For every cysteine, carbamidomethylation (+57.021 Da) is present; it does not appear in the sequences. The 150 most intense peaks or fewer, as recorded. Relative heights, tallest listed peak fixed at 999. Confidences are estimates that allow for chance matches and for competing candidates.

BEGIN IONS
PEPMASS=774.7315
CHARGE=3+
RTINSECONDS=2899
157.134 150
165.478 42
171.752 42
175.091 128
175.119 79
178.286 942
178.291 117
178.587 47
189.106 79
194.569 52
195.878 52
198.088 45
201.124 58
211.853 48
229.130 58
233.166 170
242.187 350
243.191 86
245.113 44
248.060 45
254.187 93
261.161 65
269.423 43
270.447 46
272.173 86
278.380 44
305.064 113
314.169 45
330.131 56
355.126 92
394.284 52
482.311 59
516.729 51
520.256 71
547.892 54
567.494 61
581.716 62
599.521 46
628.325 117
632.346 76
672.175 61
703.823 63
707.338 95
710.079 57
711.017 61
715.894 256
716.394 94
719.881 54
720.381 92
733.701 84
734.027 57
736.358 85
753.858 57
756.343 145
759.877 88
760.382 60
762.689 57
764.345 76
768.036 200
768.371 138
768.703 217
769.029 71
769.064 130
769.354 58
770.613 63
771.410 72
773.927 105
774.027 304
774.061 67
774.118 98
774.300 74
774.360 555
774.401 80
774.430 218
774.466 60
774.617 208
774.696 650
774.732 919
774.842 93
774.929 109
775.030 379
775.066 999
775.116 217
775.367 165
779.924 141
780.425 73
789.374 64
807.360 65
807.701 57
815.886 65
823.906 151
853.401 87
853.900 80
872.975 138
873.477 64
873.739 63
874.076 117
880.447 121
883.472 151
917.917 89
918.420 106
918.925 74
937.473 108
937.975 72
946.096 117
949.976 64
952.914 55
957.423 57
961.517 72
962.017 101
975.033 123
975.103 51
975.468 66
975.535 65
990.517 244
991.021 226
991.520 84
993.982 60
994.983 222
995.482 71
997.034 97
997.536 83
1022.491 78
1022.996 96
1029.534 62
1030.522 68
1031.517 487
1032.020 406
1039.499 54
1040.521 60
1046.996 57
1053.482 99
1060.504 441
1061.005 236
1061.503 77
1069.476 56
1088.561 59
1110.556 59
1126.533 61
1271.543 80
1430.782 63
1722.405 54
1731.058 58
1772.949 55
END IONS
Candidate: FIDSDSVQPTQAELTAHPLPR (prob. 90%)
PTMs: none | Theoretical neutral mass: 2321.1652 Da | Backbone bonds with an ion: 7 of 20 | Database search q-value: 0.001 | Precursor neutral mass: 2321.173 Da | Residues whose order the peaks leave open: F1-I2, D3-D5, S6-V7, P9-H17, P18-L19
Peak annotations:
175.119	y1
272.173	y2
482.311	y4
1430.782	y13
715.894	y13++
779.924	y14++
872.975	y16++
1031.517	y19++
261.161	b2
764.345	b7
771.410	y14-NH3++
233.166	a2
736.358	a7
774.732	p+++
716.394	y13++ M+1
780.425	y14++ M+1
873.477	y16++ M+1
1032.020	y19++ M+1

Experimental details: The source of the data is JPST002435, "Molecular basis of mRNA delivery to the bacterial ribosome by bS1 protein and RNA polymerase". The sample was prepared from Escherichia coli. Conditions of this sample: fraction: peptide SEC fraction 8. The proteins underwent trypsin digestion. MS instrument: Orbitrap Fusion Lumos | fragmentation: HCD.